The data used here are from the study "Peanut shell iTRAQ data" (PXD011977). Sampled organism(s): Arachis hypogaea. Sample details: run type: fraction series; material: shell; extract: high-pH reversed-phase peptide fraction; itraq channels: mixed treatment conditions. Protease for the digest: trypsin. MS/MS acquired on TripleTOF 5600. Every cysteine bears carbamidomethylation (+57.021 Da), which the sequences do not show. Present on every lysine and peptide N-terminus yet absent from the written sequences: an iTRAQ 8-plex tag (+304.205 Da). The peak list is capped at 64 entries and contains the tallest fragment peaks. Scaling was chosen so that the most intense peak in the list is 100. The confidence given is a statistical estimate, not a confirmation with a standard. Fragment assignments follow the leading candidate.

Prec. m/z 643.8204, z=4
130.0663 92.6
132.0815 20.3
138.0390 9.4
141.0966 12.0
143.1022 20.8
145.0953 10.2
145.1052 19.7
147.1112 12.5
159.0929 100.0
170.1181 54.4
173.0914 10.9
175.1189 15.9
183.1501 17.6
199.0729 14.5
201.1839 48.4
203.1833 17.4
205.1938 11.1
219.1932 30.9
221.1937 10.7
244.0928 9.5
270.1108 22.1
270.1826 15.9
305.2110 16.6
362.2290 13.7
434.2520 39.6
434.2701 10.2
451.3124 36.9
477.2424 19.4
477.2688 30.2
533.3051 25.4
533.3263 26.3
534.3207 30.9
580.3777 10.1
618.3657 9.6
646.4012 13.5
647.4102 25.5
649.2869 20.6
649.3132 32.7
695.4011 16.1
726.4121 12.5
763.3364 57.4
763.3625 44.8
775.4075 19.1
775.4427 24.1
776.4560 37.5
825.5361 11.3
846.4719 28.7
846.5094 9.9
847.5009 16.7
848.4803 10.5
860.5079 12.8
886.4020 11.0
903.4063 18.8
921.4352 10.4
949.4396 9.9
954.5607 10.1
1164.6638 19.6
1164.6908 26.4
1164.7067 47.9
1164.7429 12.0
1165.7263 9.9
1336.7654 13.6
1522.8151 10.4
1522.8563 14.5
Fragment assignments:
mz,ion
175.12,y1
825.54,y4
954.56,y5
534.32,y6 2+
1164.71,y7
618.37,y8 2+
1336.77,y9
726.41,y10 2+
1522.86,y11
362.23,b1
477.27,b2
649.31,b4
763.36,b5
949.44,b6
921.44,a6
159.09,Imm-W
305.21,intact tag
1165.73,y7 isotope
What it could be:
#1 GDGDNWTADTAPIEAFKR, probability 99%
Mods: only the fixed ones
Chemical formula: C99[13C]14H174N30[15N]2O36
Precursor error: -25.4 ppm
Share of listed intensity explained: 30%
Backbone bonds with an ion: 14 of 17